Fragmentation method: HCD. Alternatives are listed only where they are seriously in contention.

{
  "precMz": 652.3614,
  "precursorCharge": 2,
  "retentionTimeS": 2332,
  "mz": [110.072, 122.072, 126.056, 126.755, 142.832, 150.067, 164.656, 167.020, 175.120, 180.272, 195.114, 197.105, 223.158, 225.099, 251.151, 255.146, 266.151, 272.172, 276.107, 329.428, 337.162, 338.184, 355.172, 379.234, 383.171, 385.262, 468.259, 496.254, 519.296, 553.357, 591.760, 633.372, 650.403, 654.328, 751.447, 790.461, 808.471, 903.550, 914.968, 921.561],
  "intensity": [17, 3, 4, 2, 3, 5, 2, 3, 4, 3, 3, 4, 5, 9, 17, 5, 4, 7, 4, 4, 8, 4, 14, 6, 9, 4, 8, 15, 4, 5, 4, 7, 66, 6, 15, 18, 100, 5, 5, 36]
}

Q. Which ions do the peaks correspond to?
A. y1 (175.120), y2 (272.172), y3 (385.262), y5 (553.357), y6 (650.403), y7 (751.447), y8 (808.471), y9 (921.561), b4 (383.171), b5 (496.254), b7 (654.328), y2-NH3 (255.146), y6-NH3 (633.372), y8-H2O (790.461), y9-H2O (903.550), a5 (468.259), int(PP) (195.114), int(SH-CO) (197.105), int(HL-CO) (223.158), int(SH) (225.099), int(HL) (251.151), int(PPA) (266.151), int(SHL) (338.184), int(PPAL) (379.234), imm(H) (110.072)

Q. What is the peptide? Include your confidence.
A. GTSHLGTPPALPR
Certainty: 99%